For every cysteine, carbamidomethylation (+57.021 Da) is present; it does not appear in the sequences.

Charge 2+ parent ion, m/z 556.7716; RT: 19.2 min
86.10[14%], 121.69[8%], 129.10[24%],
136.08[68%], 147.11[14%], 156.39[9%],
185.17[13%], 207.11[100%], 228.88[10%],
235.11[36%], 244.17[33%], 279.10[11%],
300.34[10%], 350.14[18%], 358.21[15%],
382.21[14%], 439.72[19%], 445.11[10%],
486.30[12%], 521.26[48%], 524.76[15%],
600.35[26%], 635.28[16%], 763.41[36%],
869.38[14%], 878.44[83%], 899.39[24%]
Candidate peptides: none found
Observed mass: 1111.529 Da

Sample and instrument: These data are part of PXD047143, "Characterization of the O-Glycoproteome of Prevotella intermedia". Biological source: Prevotella intermedia ATCC 25611 = DSM 20706. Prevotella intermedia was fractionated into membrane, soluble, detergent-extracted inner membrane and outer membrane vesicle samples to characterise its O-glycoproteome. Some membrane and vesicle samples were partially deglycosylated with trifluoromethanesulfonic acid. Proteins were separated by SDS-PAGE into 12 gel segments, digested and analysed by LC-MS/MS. Experimental condition: strain: ATCC 25611. Protease for the digest: trypsin. Spectra were acquired on Orbitrap Fusion Lumos.